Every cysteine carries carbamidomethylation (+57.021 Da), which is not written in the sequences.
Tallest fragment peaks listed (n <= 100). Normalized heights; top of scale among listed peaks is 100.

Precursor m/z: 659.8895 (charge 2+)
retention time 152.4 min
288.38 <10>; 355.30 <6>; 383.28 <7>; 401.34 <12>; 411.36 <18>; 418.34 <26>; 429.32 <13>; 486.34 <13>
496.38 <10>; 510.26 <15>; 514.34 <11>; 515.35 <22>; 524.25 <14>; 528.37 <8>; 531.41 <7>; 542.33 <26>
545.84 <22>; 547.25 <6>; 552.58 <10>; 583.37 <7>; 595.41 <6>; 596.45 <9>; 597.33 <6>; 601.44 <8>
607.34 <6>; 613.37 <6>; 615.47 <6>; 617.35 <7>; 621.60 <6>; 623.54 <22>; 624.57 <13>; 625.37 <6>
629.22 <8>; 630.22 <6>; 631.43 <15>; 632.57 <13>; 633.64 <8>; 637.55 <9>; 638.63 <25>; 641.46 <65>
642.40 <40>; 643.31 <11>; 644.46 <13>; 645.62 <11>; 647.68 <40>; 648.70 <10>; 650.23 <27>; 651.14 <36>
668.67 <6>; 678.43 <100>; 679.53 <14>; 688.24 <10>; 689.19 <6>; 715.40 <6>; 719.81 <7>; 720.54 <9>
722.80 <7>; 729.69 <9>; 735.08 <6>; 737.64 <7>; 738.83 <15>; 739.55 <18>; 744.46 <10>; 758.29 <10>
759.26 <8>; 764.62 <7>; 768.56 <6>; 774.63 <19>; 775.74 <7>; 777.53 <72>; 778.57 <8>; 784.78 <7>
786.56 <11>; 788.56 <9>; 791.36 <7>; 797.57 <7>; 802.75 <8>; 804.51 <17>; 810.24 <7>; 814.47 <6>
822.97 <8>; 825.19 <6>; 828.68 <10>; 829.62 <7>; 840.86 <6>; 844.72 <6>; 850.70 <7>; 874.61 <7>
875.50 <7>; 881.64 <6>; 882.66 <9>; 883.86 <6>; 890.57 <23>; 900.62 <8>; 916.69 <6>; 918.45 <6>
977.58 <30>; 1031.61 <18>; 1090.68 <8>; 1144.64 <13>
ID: LDISLVYNLLR
Assignment confidence: confident, 99%
Mods: none
Molecular formula: C61H103N15O17
Theoretical neutral mass: 1317.7656 Da
Precursor mass error: -0.9 ppm
Intensity explained: 42%
Bonds covered: 9 of 10
Peaks accounted for: [(678.43, "y5"), (777.53, "y6"), (641.46, "b6"), (651.14, "precursor-H2O++"), (977.58, "y8"), (542.33, "b5"), (890.57, "y7"), (515.35, "y4"), (545.84, "y9++"), (1031.61, "b9"), (804.51, "b7"), (679.53, "y5 13C"), (524.25, "b5-H2O"), (1144.64, "b10"), (429.32, "b4"), (401.34, "y3"), (514.34, "a5"), (786.56, "b7-H2O"), (288.38, "y2"), (1090.68, "y9"), (778.57, "y6 13C"), (383.28, "y3-H2O"), (918.45, "b8")]

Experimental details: The sample derives from Magallana gigas. Sample conditions: material: gill mitochondria; extract: phosphoprotein-enriched mitochondrial proteins. Digest: trypsin. Ions fragmented via CID. The fragment scans are low resolution (about ±0.5 m/z).